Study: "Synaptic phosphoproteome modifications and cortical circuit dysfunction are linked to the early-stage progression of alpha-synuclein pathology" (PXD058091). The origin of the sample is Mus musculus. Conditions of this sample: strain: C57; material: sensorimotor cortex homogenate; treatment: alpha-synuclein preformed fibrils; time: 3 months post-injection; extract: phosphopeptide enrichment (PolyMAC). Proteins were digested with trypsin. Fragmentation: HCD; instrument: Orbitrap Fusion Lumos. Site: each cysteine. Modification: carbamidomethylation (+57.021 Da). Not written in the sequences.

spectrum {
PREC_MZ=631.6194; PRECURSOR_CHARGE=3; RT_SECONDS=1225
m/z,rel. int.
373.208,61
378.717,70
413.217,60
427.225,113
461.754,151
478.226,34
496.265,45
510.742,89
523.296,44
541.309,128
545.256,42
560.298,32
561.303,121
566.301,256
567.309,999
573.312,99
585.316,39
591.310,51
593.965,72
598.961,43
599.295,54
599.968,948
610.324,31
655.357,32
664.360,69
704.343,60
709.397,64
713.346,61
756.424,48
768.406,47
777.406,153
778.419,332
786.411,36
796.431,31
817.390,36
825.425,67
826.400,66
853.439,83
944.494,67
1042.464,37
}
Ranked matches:
1) (+42.01)-S(+79.97)HQGKKS(+79.97)IPHITSDR: 0.60
Measured neutral mass: 1891.836 Da
Marked peaks: 413.22 y7++, 478.23 y4, 591.31 y5, 598.96 precursor-H3PO4+++, 599.30 precursor-H3PO4+++ iso1, 825.43 y7